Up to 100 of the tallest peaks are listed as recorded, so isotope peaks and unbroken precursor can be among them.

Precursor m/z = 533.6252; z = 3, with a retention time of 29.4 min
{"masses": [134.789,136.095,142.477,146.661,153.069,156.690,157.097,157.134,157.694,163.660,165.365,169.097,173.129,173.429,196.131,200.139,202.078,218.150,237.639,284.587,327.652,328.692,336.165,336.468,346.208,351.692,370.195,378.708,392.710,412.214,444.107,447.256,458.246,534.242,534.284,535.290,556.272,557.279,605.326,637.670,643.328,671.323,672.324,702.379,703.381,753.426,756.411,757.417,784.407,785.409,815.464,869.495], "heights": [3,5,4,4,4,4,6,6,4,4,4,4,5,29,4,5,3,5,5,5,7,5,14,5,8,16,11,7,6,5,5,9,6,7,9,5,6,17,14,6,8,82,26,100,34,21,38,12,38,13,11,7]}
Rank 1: GRGASQNIIPASTGAAK
Match confidence: high, 99%
Close rivals: none
Modified residues: none
Formula: C66H115N23O23
Calculated monoisotopic mass: 1597.8536 Da
Bonds covered: 8 of 16
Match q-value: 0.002
Neutral mass: 1597.854 Da
Peak assignments:
169.097  int. PA
200.139  y2-18
218.150  y2
327.652  b7-17^2
336.165  b7^2
346.208  y4
351.692  y8^2
392.710  b8^2
447.256  y5
557.279  b6
605.326  y7
643.328  a7
671.323  b7
672.324  b7 M+1
702.379  y8
703.381  y8 M+1
756.411  a8
757.417  a8 M+1
784.407  b8
785.409  b8 M+1
815.464  y9

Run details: For digestion, trypsin was used. Recorded with HCD fragmentation (instrument: Orbitrap Fusion).